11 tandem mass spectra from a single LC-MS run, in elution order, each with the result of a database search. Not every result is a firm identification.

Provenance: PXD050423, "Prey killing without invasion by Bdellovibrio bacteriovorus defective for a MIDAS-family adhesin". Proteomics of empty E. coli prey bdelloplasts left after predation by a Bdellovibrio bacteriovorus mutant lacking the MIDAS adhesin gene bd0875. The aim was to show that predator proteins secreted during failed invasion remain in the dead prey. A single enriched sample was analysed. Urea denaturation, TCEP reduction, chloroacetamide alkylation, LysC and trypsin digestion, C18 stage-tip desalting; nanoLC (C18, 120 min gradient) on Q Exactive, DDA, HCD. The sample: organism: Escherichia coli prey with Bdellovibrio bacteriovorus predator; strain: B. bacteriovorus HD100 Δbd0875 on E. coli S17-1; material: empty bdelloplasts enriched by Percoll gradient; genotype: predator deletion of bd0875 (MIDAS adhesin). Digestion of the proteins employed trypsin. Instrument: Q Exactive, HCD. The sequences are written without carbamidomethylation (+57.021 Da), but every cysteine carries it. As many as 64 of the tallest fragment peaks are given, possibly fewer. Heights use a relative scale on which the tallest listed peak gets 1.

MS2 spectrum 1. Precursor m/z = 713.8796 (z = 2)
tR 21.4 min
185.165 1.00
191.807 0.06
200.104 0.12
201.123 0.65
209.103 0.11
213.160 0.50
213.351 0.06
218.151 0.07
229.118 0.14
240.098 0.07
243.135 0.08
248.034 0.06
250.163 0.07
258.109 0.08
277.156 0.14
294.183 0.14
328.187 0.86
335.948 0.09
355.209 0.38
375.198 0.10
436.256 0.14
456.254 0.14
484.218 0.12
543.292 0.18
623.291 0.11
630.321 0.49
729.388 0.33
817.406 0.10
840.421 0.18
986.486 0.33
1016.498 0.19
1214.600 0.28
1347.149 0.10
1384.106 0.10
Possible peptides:
#1 LVDIEQVSSTHAK, 99%
Elemental formula: C61H103N17O22
Assigned peaks: 185.165 = a2; 201.123 = y2-NH3; 209.103 = internal-HA; 213.160 = b2; 218.151 = y2; 229.118 = internal-DI; 240.098 = internal-EQ-H2O; 243.135 = internal-IE; 258.109 = internal-EQ; 328.187 = b3; 355.209 = y3; 456.254 = y4; 543.292 = y5; 630.321 = y6; 729.388 = y7; 840.421 = y8-NH3; 986.486 = y9; 1214.600 = y11

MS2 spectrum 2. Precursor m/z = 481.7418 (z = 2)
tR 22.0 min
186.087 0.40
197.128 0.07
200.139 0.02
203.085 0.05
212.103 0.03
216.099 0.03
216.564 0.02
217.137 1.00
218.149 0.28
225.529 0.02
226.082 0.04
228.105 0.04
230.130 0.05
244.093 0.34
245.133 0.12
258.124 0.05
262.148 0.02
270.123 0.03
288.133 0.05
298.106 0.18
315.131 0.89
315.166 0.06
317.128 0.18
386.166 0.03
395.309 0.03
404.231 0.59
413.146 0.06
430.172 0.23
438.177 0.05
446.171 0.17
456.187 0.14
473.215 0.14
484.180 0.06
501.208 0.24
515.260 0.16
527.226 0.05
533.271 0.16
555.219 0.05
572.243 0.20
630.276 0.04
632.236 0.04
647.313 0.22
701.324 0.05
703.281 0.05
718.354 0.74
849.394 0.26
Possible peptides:
#1 LMANEWAK, 99%
Elemental formula: C43H67N11O12S
Assigned peaks: 186.087 = internal-AN; 200.139 = y2-H2O; 203.085 = internal-MA; 216.099 = internal-NE-CO; 217.137 = a2; 218.149 = y2; 226.082 = internal-NE-H2O; 230.130 = internal-WA-CO; 244.093 = internal-NE; 245.133 = b2; 258.124 = internal-WA; 315.131 = internal-ANE; 317.128 = internal-MAN; 404.231 = y3; 430.172 = internal-NEW; 446.171 = internal-MANE; 501.208 = internal-ANEW; 515.260 = y4-H2O; 533.271 = y4; 647.313 = y5; 701.324 = y6-NH3; 718.354 = y6; 849.394 = y7

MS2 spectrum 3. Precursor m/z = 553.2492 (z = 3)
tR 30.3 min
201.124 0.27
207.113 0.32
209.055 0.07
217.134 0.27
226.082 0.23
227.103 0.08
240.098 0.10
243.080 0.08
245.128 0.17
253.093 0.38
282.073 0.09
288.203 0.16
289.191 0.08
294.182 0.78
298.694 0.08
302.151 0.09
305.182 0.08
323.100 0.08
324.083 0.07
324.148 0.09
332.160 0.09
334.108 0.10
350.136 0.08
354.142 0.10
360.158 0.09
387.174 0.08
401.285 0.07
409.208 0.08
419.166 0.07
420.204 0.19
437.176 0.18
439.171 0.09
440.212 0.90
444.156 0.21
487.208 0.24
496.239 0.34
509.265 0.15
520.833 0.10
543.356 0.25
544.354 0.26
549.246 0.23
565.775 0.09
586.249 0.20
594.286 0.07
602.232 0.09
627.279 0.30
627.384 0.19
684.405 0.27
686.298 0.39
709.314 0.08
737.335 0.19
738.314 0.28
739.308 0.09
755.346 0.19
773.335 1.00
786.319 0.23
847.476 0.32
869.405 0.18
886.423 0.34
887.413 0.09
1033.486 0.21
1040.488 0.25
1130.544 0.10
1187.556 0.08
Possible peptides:
#1 YWHDTTVQMSDFK, 99%
Elemental formula: C75H104N18O23S
Assigned peaks: 294.182 = y2; 334.108 = internal-MSD; 350.136 = internal-SDF; 354.142 = internal-HDT; 409.208 = y3; 439.171 = internal-WHD; 487.208 = b3; 496.239 = y4; 602.232 = b4; 627.279 = y5; 737.335 = y6-H2O; 738.314 = y6-NH3; 755.346 = y6; 786.319 = b6-H2O
Probably co-isolated: NQDLGPFISHEMNR, 3+, precursor 553.27. Ions: 420.204 = y3; 549.246 = y4; 773.335 = y6; 886.423 = y7; 1033.486 = y8; 1130.544 = y9; 1187.556 = y10

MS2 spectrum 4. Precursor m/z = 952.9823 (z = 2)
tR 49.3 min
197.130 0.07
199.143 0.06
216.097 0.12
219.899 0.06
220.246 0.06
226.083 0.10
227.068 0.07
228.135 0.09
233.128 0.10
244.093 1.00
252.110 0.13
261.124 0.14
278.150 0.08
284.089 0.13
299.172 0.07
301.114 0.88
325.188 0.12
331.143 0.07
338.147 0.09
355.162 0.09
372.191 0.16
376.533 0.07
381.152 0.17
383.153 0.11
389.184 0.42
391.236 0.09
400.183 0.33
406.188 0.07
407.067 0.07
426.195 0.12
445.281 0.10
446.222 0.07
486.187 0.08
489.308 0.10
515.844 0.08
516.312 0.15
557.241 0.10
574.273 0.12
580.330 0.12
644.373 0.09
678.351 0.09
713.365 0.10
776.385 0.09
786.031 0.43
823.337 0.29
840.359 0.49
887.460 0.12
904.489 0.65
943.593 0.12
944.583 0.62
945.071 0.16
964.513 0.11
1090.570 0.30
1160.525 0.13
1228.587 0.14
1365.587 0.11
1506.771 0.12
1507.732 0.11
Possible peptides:
#1 NEGVVASSAWPYQANALK, 90%
Elemental formula: C85H129N23O27
Assigned peaks: 199.143 = internal-VV; 216.097 = a2; 226.083 = b2-H2O; 227.068 = b2-NH3; 233.128 = internal-PY-CO; 244.093 = b2; 261.124 = internal-PY; 284.089 = b3-NH3; 299.172 = internal-NAL; 301.114 = b3; 372.191 = a4; 383.153 = b4-NH3; 389.184 = internal-PYQ; 400.183 = b4; 445.281 = y4; 516.312 = y5; 644.373 = y6; 887.460 = y8-NH3; 904.489 = y8; 1090.570 = y9

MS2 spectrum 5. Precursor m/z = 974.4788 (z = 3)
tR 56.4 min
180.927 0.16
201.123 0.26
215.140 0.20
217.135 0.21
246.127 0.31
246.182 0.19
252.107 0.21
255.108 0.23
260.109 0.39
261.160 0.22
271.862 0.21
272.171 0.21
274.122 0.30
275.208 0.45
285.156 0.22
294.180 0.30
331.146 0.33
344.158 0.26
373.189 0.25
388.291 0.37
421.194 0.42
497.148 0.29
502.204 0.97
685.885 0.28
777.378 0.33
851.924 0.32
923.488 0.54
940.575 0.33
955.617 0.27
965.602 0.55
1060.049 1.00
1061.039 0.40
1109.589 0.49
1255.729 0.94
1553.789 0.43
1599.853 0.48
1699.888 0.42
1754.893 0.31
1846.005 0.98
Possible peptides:
#1 TANGCEAVCIFVNDDGSRPVLEELKK, 90%
Elemental formula: C123H201N35O43S2
Assigned peaks: 275.208 = y2; 331.146 = internal-AVC; 344.158 = b4; 373.189 = internal-VCI; 388.291 = y3; 421.194 = internal-CIF; 685.885 = y12++; 923.488 = y16++; 1060.049 = y18++; 1109.589 = y19++; 1255.729 = y11; 1599.853 = y14; 1846.005 = y16

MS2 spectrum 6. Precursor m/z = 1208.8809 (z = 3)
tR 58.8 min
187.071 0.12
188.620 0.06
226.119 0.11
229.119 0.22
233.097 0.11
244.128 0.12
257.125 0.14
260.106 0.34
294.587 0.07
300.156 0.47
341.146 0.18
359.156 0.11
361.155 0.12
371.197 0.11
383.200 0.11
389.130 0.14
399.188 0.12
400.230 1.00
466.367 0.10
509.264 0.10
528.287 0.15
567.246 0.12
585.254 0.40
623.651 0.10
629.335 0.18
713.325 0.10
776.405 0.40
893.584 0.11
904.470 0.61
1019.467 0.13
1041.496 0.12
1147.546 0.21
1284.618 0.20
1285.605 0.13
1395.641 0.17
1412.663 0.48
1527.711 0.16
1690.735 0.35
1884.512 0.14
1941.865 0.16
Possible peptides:
#1 LDAATMQQPVSDADIQSYYDQHQDQFTQPQR, 45%
#2 LDAATMQQPVSDADLQSYYDQHQDQFTQPQR, 45%
Mass alone cannot separate the I and L versions.
Assigned peaks for the leading candidate: 187.071 = internal-DA; 226.119 = internal-QP; 229.119 = b2; 233.097 = internal-TM; 244.128 = internal-AAT; 257.125 = internal-QQ; 260.106 = internal-MQ; 300.156 = b3; 359.156 = internal-DAAT; 361.155 = internal-TMQ; 371.197 = b4; 383.200 = y3-NH3; 389.130 = internal-SDAD; 399.188 = internal-PVSD; 400.230 = y3; 528.287 = y4; 585.254 = internal-PVSDAD; 629.335 = y5; 713.325 = b7-H2O; 776.405 = y6; 904.470 = y7; 1147.546 = y9; 1284.618 = y10; 1395.641 = y11-NH3; 1412.663 = y11; 1527.711 = y12; 1690.735 = y13

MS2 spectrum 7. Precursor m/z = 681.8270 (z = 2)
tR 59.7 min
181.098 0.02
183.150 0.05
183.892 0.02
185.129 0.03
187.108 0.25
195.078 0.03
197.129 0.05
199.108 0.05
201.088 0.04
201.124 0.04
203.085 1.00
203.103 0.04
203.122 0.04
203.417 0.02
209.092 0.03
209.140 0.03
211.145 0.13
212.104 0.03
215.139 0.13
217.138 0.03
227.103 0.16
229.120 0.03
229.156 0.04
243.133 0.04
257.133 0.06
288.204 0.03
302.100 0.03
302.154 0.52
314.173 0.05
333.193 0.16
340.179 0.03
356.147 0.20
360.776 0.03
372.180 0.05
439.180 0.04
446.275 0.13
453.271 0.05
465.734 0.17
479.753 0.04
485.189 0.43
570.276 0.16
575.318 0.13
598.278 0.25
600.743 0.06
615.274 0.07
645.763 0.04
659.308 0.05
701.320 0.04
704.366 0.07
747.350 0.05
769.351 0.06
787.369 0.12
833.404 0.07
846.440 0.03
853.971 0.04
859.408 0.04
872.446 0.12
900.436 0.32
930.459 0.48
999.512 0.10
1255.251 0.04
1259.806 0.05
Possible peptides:
#1 MAVMPEEELWK, 99%
Elemental formula: C61H95N13O18S2
Assigned peaks: 199.108 = internal-PE-CO; 203.085 = b2; 209.092 = internal-PE-H2O; 215.139 = internal-EL-CO; 227.103 = internal-PE; 243.133 = internal-EL; 302.154 = b3; 333.193 = y2; 356.147 = internal-PEE; 372.180 = internal-EEL; 446.275 = y3; 465.734 = y7++; 485.189 = internal-PEEE; 575.318 = y4; 704.366 = y5; 833.404 = y6; 930.459 = y7

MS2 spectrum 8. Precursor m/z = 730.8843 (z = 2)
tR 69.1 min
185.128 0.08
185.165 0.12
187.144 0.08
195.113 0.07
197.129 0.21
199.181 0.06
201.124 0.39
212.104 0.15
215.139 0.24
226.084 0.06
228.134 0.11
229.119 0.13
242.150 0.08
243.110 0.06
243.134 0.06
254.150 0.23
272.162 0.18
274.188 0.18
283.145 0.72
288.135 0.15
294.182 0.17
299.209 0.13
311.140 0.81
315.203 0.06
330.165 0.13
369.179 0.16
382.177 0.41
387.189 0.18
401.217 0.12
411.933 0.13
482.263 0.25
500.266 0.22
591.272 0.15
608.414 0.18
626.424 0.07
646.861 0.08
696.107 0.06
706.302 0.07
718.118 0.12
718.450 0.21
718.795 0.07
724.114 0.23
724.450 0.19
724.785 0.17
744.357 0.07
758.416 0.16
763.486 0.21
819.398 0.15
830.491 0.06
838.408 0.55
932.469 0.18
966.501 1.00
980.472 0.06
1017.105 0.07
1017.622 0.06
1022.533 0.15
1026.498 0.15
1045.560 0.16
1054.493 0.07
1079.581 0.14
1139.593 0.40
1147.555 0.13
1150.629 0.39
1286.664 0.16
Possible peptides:
#1 TVLTNLLDSDDVR, 90%
Elemental formula: C61H105N17O24
Assigned peaks: 201.124 = b2; 274.188 = y2; 591.272 = y5; 706.302 = y6; 932.469 = y8; 1147.555 = y10; 1286.664 = b12

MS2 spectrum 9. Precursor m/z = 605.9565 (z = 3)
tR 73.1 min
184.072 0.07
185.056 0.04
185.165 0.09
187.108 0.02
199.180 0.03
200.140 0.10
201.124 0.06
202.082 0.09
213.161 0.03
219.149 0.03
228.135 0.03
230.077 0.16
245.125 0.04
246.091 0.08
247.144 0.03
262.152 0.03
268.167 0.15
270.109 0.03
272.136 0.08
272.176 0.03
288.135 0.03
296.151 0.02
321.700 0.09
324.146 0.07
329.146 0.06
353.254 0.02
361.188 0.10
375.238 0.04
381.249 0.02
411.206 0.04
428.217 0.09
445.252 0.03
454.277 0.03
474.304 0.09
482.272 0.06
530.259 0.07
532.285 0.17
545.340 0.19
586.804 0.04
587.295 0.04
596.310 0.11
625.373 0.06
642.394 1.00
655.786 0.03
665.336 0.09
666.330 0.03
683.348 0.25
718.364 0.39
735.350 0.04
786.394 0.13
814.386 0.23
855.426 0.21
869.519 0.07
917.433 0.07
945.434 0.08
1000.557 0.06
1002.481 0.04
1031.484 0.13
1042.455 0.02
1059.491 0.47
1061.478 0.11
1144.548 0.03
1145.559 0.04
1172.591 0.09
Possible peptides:
#1 NDVEWLGFHWSGNVR, 99%
Elemental formula: C83H114N24O23
Assigned peaks: 202.082 = a2; 230.077 = b2; 329.146 = b3; 428.217 = y7++; 445.252 = y4; 530.259 = y9++; 532.285 = y5; 586.804 = y10++; 718.364 = y6; 735.350 = y12-H2O++; 814.386 = b7; 855.426 = y7; 1002.481 = y8; 1059.491 = y9; 1172.591 = y10
Probably co-isolated: RDPLNSMMNIPAVLSR, 3+, precursor 605.32. Ions: 262.152 = y2; 272.136 = b2; 375.238 = y3; 474.304 = y4; 482.272 = b4; 545.340 = y5; 642.394 = y6; 683.348 = b6; 869.519 = y8; 945.434 = b8; 1000.557 = y9

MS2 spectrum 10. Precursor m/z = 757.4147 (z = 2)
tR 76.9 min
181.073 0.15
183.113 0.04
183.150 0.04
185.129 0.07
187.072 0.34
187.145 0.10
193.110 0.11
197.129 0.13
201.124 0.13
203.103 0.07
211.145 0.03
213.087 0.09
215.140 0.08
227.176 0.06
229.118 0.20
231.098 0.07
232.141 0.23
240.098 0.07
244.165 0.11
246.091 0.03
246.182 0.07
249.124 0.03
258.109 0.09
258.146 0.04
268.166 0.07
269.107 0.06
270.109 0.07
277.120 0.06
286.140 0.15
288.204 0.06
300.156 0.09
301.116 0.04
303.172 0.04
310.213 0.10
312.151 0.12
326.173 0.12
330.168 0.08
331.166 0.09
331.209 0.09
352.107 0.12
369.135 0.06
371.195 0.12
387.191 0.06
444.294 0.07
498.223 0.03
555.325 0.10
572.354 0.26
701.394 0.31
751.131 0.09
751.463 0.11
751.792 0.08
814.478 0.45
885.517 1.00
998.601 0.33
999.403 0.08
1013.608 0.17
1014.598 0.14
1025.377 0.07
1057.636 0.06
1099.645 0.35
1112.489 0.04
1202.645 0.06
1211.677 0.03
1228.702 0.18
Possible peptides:
#1 GEVETIALEQLVGR, 99%
Elemental formula: C65H112N18O23
Assigned peaks: 185.129 = internal-IA; 187.072 = b2; 187.145 = internal-TI-CO; 197.129 = internal-TI-H2O; 201.124 = internal-EV-CO; 203.103 = internal-ET-CO; 213.087 = internal-ET-H2O; 215.140 = internal-TI; 229.118 = internal-EV; 231.098 = internal-ET; 232.141 = y2; 240.098 = internal-EQ-H2O; 258.109 = internal-EQ; 258.146 = a3; 286.140 = b3; 330.168 = internal-VET; 331.209 = y3; 371.195 = internal-LEQ; 444.294 = y4; 498.223 = b5-H2O; 555.325 = y5-NH3; 572.354 = y5; 701.394 = y6; 814.478 = y7; 885.517 = y8; 998.601 = y9; 1099.645 = y10; 1228.702 = y11

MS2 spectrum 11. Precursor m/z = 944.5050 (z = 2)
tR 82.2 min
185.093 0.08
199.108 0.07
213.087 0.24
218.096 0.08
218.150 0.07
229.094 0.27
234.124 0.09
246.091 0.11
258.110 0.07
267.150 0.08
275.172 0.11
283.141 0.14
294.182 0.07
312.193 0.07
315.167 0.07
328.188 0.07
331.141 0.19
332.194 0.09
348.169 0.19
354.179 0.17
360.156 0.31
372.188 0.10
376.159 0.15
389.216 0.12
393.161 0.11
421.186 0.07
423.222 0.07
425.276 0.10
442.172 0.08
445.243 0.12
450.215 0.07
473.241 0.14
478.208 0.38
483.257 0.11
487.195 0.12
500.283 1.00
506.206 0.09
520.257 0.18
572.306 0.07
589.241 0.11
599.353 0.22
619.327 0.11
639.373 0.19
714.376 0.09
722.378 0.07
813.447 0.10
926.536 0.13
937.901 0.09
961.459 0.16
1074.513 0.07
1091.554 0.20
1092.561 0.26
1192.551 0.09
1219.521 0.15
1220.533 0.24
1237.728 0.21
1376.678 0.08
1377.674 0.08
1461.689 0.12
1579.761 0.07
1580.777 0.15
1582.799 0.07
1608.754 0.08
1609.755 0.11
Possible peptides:
#1 GGNFFQPTILVDVPANAK, 99%
Elemental formula: C87H134N22O25
Assigned peaks: 218.150 = y2; 229.094 = b3; 283.141 = internal-PAN; 294.182 = internal-PTI-H2O; 312.193 = internal-PTI; 315.167 = y3-NH3; 328.188 = internal-LVD; 332.194 = y3; 348.169 = a4; 354.179 = internal-PANA; 376.159 = b4; 425.276 = internal-PTIL; 483.257 = y5-NH3; 500.283 = y5; 506.206 = b5-NH3; 520.257 = internal-FFQP; 599.353 = y6; 639.373 = internal-PTILVD; 714.376 = y7; 813.447 = y8; 926.536 = y9; 1237.728 = y12